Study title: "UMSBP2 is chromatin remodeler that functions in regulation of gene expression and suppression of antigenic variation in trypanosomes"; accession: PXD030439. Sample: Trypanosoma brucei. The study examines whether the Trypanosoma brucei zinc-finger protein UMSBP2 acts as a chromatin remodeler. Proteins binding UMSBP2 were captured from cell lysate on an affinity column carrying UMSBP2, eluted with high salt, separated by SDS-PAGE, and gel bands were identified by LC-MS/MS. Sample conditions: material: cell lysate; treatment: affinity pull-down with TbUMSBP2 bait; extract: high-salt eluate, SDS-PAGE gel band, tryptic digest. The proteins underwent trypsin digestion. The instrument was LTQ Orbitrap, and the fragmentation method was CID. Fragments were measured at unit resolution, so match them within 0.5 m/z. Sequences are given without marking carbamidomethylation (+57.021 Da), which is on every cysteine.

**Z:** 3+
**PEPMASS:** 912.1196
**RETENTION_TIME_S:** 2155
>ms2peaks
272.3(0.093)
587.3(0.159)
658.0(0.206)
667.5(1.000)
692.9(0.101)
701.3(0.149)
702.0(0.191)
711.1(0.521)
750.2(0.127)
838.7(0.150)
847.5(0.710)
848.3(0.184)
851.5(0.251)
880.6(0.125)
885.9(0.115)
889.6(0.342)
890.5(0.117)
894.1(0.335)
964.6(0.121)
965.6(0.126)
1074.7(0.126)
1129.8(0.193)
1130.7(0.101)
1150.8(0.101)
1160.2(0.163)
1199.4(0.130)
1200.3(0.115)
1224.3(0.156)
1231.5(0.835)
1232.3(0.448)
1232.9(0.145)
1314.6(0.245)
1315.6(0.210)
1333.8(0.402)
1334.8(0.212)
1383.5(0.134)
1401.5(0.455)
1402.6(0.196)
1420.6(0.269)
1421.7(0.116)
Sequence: LSTEHNEEFNISPGSQLTYAVELR [probable]
Precursor error: +4.5 ppm
Matched intensity: 52%
Backbone bonds with an ion: 6 of 23
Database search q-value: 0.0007
Protein match: peptidylprolyl isomerase (Tb10.61.0180, Q387Q5)
Residues: 234-257
Species: Trypanosoma brucei
Marked peaks:
587.3: y5+
658.0: b11++
667.5: y12++
701.3: b12++
711.1: y13++
750.2: y6+ or b13++
851.5: y7+
885.9: b16++
964.6: y8+
1074.7: b19++
1150.8: b21-H2O++
1224.3: b22++
1314.6: b11+
1315.6: b11+ iso1
1333.8: y12+
1334.8: y12+ iso1
1401.5: b12+
1402.6: b12+ iso1
1420.6: y13+
1421.7: y13+ iso1